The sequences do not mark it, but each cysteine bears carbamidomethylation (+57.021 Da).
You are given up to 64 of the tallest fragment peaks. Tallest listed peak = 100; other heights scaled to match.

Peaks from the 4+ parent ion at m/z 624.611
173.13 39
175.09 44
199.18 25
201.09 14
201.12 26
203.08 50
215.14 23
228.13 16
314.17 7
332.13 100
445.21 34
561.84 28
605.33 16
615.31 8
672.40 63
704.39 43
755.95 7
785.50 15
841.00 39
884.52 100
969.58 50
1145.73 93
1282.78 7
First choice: MAEIIGLSGLEVHPLVLATYLKK - good, 90%
Intensity explained: 73%; Bond coverage: 10 of 22
Interpreted peaks:
- y16^2, 884.52
- b3, 332.13
- y10, 1145.73
- y18^2, 969.58
- b2, 203.08
- a2, 175.09
- int. LS-28, 173.13
- y15^2, 841.00
- b4, 445.21
- int. LS, 201.12
- int. AE, 201.09
- b6, 615.31
- y13^2, 755.95
- y11, 1282.78
- int. AEI, 314.17

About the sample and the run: Sample from Pseudomonas putida KT2440. Recorded for this sample: strain: PaW85 (KT2440 isogenic); material: whole cells; genotype: wild type; medium: M9 glucose + casamino acids; time: mid-log phase. Enzyme used for proteolysis: trypsin. Data were collected on LTQ Orbitrap XL.